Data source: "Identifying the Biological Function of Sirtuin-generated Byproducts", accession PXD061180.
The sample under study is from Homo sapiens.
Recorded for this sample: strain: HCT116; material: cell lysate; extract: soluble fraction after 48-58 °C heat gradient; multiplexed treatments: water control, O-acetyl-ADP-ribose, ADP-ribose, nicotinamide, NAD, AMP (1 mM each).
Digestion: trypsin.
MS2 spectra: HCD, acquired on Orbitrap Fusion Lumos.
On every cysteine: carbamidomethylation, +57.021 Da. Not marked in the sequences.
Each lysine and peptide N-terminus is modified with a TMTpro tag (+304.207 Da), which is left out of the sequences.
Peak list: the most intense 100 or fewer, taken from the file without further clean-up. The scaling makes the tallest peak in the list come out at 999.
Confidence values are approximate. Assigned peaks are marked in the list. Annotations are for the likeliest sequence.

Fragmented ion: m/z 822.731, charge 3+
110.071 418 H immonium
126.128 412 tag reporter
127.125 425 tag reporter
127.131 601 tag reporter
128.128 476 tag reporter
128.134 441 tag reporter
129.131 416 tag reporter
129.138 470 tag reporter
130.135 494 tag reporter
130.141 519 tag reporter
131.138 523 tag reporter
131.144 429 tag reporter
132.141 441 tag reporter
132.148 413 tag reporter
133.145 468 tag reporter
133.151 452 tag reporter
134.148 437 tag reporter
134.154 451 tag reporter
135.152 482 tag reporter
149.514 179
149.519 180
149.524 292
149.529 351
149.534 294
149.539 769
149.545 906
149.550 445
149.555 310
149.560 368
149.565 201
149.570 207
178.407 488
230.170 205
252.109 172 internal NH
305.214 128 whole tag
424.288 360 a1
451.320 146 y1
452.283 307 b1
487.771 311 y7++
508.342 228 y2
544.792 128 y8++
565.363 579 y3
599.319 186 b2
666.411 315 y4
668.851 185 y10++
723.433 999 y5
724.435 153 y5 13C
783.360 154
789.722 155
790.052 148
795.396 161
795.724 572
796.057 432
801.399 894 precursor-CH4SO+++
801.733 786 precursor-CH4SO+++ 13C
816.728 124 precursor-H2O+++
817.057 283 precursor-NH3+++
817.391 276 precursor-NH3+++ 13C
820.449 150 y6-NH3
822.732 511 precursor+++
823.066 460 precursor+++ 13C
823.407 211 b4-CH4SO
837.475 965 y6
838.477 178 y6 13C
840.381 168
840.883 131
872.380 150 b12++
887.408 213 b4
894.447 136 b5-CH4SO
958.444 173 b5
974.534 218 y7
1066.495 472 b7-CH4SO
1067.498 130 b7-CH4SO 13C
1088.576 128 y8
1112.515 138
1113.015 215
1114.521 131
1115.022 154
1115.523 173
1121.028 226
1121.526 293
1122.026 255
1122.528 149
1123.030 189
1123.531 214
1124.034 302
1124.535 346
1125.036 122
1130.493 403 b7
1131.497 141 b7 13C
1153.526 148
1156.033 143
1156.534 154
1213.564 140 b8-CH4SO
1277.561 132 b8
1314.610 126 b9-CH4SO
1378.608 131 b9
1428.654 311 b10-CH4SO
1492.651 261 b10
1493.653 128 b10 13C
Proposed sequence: FM[Oxidation]CQAGDFTNHNGTGGK (confidence 0.99)
Chemical formula: C92[13C]14H162N26[15N]4O33S2
Intensity explained: 67%
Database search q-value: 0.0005
Precursor neutral mass: 2465.171 Da
Peptide ends: one end was not made by the enzyme
Residues the ladder does not order: C3-Q4, G6-D7